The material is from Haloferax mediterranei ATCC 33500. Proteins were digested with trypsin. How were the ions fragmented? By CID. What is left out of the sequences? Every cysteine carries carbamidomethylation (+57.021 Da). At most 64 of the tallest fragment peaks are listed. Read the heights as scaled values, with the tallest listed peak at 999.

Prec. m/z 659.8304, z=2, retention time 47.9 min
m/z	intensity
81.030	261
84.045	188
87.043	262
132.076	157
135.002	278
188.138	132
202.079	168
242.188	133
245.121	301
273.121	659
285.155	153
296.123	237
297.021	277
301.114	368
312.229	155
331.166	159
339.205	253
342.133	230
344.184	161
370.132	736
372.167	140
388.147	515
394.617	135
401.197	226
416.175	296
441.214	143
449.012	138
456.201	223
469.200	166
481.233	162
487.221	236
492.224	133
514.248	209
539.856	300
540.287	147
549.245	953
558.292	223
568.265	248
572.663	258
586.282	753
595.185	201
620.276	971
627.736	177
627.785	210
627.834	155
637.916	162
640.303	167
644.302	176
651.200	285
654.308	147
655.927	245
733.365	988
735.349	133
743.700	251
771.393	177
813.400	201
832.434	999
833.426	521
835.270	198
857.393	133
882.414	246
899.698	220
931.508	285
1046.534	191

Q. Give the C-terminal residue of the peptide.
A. Arginine, i.e. R.

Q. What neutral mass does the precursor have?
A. In daltons, 1317.646, from (m/z − 1.00728) × 2.

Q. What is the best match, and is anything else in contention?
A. SGGADVVLAGGMER
Match confidence: 99%

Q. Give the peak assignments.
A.
84.05	Imm-E-H2O
202.08	b3
273.12	b4
301.11	GGAD internal
312.23	VVL internal
370.13	b5-H2O
388.15	b5
469.20	b6-H2O
487.22	b6
492.22	y4
549.25	y5
558.29	a7
568.27	b7-H2O
586.28	b7
620.28	y6
733.37	y7
832.43	y8
931.51	y9
1046.53	y10